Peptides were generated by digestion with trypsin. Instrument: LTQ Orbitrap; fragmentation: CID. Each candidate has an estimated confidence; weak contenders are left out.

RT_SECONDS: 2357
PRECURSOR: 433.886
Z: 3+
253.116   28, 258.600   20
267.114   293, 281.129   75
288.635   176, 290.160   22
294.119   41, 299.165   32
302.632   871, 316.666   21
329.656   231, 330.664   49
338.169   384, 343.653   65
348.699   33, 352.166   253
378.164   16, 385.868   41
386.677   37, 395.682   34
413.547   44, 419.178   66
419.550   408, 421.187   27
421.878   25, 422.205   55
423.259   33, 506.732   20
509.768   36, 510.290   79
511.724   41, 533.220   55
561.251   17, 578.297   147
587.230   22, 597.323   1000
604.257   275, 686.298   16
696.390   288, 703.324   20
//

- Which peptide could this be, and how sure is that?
    (+43.01)-THHNAVSSYIK [strong]

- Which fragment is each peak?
  m/z 423.259: y3 +YIK
m/z 510.290: y4 +S
m/z 597.323: y5 +S
m/z 299.165: y5++
m/z 696.390: y6 +V
m/z 348.699: y6++
m/z 509.768: y9++ +HNA
m/z 578.297: y10++ +H
m/z 385.868: y10+++
m/z 419.178: b3 +(+43.01)-THH
m/z 533.220: b4 +N
m/z 267.114: b4++
m/z 604.257: b5 +A
m/z 302.632: b5++
m/z 703.324: b6 +V
m/z 352.166: b6++
m/z 395.682: b7++ +S
m/z 290.160: y5-H2O++
m/z 258.600: b4-NH3++
m/z 587.230: b5-NH3
m/z 294.119: b5-NH3++
m/z 686.298: b6-NH3
m/z 343.653: b6-NH3++
m/z 386.677: b7-H2O++
m/z 511.724: b9-H2O++